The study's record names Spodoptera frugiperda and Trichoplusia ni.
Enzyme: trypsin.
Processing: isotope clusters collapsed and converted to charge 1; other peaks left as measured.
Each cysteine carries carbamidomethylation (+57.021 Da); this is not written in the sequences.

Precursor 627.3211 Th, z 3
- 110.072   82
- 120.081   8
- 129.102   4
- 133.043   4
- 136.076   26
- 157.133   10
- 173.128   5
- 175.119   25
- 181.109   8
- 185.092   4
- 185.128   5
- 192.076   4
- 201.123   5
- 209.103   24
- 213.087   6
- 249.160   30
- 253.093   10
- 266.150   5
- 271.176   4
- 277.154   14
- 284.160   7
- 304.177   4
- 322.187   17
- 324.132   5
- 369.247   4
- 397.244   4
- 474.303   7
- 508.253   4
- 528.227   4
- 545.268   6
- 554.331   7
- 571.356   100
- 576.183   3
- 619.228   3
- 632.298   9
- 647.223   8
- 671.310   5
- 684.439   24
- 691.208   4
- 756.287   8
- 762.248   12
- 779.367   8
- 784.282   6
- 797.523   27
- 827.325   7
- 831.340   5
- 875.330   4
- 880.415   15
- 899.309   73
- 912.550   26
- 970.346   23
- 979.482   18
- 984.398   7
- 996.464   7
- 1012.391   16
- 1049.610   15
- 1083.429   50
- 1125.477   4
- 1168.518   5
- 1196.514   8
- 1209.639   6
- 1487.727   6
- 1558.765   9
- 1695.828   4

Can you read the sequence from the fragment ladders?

The precursor ion (m/z 627.3211, charge 3+) has a neutral mass of 1878.941 Da.

y ladder, read from the C-terminal end, beginning with water plus a proton (19.018):
y1 175.119: +156.101 = R
y? 474.303: +299.184 = unidentified residues
y? 571.356: +97.053 = P
y? 684.439: +113.083 = L/I
y? 797.523: +113.084 = L/I
y? 912.550: +115.027 = D
y? 1049.610: +137.060 = H
y? 1209.639: +160.029 = C(+57.02)
y? 1487.727: +278.088 = maybe D + Y, or M + M(+15.99); order not shown
y? 1558.765: +71.038 = A
y? 1695.828: +137.063 = H
The whole peptide (MH+) lies 184.12 above the last y ion, matching maybe A + L/I; order not shown

b series from the N-terminal end, starting value H+ (1.007):
b2 185.128: +184.121 = maybe A + L/I; order not shown
b3 322.187: +137.059 = H
b? 508.253: +186.066 = maybe W, or A + D, or E + G; order not shown
b? 671.310: +163.057 = Y
b? 831.340: +160.030 = C(+57.02)
b? 1083.429: +252.089 = maybe D + H; order not shown
b? 1196.514: +113.085 = L/I

The complement of y 1487.727 lies 115.02 from b 508.253: D

Partial sequence: [184.121]HADYCHDLLP[299.184]R. Read L as L or I.

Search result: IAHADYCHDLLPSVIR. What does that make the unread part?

184.121 Da is IA, whose residues add up to 184.121.
299.184 Da is SVI, whose residues add up to 299.185.
Total: 1878.941 Da calculated, 1878.941 Da from the precursor.

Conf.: confident
Marked peaks:
y1	175.119
y4	474.303
y5	571.356
y6	684.439
y7	797.523
y8	912.550
y9	1049.610
y10	1209.639
y12	1487.727
y13	1558.765
y14	1695.828
b2	185.128
b3	322.187
b5	508.253
b6	671.310
b7	831.340
b9	1083.429
b10	1196.514
y2-NH3	271.176
y5-NH3	554.331
b3-H2O	304.177
a2	157.133
a10	1168.518
int AH-CO	181.109
int PS	185.092
int AH	209.103
int HD	253.093
int PSV-H2O	266.150
int PSV	284.160
int HAD	324.132
int LPSV	397.244
int DYCH	576.183
imm. H	110.072
imm. C(cam)	133.043
imm. Y	136.076